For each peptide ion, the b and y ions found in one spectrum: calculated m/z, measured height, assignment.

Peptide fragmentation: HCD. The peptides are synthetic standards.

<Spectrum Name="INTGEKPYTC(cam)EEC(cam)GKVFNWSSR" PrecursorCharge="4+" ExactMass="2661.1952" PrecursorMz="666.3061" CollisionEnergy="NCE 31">
<moz>175.119 228.134 325.156 329.182 349.183 515.246 535.262 540.783 620.798 649.305 673.961 685.320 716.659 740.394 749.841 778.681 796.374 812.363 829.856 850.378 880.380 895.442 961.912 1010.438 1074.485 1080.558 1240.589</moz>
<i>16.0 46.0 4.0 4.0 15.0 4.0 15.0 8.0 19.0 20.0 4.0 18.0 13.0 5.0 15.0 26.0 38.0 100.0 21.0 55.0 17.0 29.0 10.0 97.0 5.0 9.0 9.0</i>
<ion>"y1" "b2" "y5++" "b3" "y3" "b5" "y4" "y9++" "y10++" "y5" "y16+++" "y11++" "y17+++" "b7" "y12++" "y19+++" "y6" "y20+++" "y13++" "y21+++" "y14++" "y7" "y15++" "y16++" "y17++" "y9" "y10"</ion>
</Spectrum>

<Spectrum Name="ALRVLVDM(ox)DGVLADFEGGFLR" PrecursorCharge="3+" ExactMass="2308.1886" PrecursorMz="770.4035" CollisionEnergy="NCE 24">
<moz>175.119 185.128 288.203 341.230 413.216 435.271 440.298 457.760 470.730 492.293 506.248 515.273 543.784 549.314 553.382 562.790 593.318 612.325 649.860 652.450 678.357 685.379 742.893 767.477 816.427 825.425 880.948 909.459 914.513 937.969 940.452 1011.489 1029.540 1086.561 1124.573 1185.630 1223.642 1280.663 1298.714 1369.751 1395.690 1484.778</moz>
<i>8.0 8.0 6.0 6.0 4.0 4.0 3.0 2.0 2.0 10.0 2.0 5.0 44.0 50.0 12.0 25.0 48.0 2.0 30.0 25.0 40.0 13.0 15.0 7.0 3.0 38.0 3.0 1.0 4.0 1.0 89.0 100.0 7.0 31.0 63.0 73.0 4.0 3.0 7.0 3.0 1.0 3.0</i>
<ion>"y1" "b2" "y2" "b3" "y7++" "y3" "b4" "b8++" "y8++" "y4" "y9++" "b9++" "b10++" "y5" "b5" "y10++" "b11++" "y11++" "b12++" "b6" "y6" "b13++" "b14++" "b7" "b15++" "y7" "b16++" "b17++" "b8" "b18++" "y8" "y9" "b9" "b10" "y10" "b11" "y11" "y12" "b12" "b13" "y13" "b14"</ion>
</Spectrum>

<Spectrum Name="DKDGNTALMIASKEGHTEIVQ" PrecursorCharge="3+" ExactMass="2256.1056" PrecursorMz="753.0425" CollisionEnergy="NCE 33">
<moz>147.076 244.129 246.145 351.656 359.156 408.198 473.719 530.221 631.268 702.305 766.375 783.400 815.389 834.904 885.428 946.430 949.949 1006.491 1059.514 1127.569 1198.606 1311.690</moz>
<i>100.0 18.0 31.0 4.0 12.0 4.0 4.0 3.0 4.0 13.0 3.0 3.0 22.0 4.0 4.0 20.0 10.0 4.0 5.0 5.0 7.0 4.0</i>
<ion>"y1" "b2" "y2" "b7++" "b3" "b8++" "b9++" "b5" "b6" "b7" "b15++" "y7" "b8" "b16++" "b17++" "b9" "b18++" "b19++" "b10" "y10" "y11" "y12"</ion>
</Spectrum>

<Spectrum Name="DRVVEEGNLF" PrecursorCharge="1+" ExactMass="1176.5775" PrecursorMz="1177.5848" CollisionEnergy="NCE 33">
<moz>166.086 272.135 279.170 371.204 470.272 599.315 708.320 728.357 785.379 899.422 1012.506 1062.558</moz>
<i>3.0 13.0 3.0 5.0 8.0 26.0 4.0 33.0 4.0 15.0 12.0 100.0</i>
<ion>"y1" "b2" "y2" "b3" "b4" "b5" "y6" "b6" "b7" "b8" "b9" "y9"</ion>
</Spectrum>

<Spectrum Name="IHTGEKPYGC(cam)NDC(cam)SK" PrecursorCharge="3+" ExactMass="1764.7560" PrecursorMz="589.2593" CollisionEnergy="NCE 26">
<moz>147.113 234.145 251.150 352.198 394.175 463.740 538.262 550.710 614.758 623.245 666.357 679.279 686.801 707.790 758.314 783.276 810.333 826.843 840.297 1003.361 1100.414</moz>
<i>1.0 1.0 40.0 6.0 4.0 1.0 1.0 9.0 4.0 1.0 2.0 1.0 2.0 14.0 100.0 2.0 1.0 3.0 5.0 2.0 10.0</i>
<ion>"y1" "y2" "b2" "b3" "y3" "b8++" "b5" "y9++" "y10++" "y5" "b6" "y11++" "b12++" "y12++" "y13++" "y6" "b14++" "y14++" "y7" "y8" "y9"</ion>
</Spectrum>